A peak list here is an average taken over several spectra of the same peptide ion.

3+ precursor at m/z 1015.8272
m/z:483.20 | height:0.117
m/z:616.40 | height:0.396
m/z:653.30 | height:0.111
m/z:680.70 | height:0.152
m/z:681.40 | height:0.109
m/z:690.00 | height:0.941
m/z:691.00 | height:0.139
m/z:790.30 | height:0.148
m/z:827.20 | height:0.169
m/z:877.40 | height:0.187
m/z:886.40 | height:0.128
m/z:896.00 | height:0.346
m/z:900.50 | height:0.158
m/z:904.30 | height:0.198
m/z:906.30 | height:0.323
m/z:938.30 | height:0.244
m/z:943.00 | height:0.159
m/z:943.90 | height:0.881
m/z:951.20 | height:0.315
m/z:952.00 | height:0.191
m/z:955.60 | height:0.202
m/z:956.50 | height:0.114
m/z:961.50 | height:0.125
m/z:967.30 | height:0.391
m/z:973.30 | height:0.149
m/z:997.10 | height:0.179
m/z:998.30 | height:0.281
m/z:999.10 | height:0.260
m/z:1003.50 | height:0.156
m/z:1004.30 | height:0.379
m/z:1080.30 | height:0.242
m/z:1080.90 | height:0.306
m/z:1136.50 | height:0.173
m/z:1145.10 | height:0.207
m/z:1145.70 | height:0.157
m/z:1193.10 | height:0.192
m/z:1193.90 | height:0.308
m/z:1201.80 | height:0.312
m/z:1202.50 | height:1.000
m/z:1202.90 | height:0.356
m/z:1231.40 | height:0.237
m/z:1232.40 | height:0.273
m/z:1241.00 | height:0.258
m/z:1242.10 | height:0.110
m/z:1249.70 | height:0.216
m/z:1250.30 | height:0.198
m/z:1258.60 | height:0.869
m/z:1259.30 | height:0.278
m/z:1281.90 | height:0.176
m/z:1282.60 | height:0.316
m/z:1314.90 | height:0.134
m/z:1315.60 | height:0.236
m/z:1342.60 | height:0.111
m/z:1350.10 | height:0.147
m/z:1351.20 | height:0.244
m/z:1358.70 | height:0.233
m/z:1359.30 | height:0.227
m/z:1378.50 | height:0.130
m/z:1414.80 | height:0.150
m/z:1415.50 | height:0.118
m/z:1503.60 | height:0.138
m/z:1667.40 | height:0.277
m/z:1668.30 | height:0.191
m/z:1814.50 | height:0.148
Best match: TDLSLLNELQQHC[Carbamidomethyl]DFPMVNHAVHQAK
Match confidence: 99%
Close rivals: n/a
Elemental formula: C131H205N39O41S2
Calculated mass: 3044.4597 Da
Matched intensity: 53%
From protein: Glycogen phosphorylase (glgP, P0AC86)
Order not fixed by the main ion series: T1-D2, L9-Q11, C13-D14, P16-M17, H23-A25
Fragment ions:
- y4, 483.20
- y6 +AV, 653.30
- y7 +H, 790.30
- y8 +N, 904.30
- y9 +V, 1003.50
- y11 +PM, 1231.40
- y11(2+), 616.40
- y12 +F, 1378.50
- y12(2+), 690.00
- y14(2+) +C[Carbamidomethyl]D, 827.20
- y15(2+) +H, 896.00
- y18(2+) +LQQ, 1080.90
- y19(2+) +E, 1145.10
- y20(2+) +N, 1202.50
- y21(2+) +L, 1258.60
- y22(2+) +L, 1314.90
- y23(2+) +S, 1358.70
- y23(3+), 906.30
- y24(2+) +L, 1415.50
- y24(3+), 943.90
- b14, 1667.40
- b15 +F, 1814.50
- b21(2+), 1232.40
- b22(2+) +V, 1282.60
- b25(3+) +HQA, 967.30
- b14 iso1, 1668.30

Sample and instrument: The sample derives from Escherichia coli. Fragmentation mode: CID. Low-resolution MS/MS; allow 0.5 m/z on fragment masses.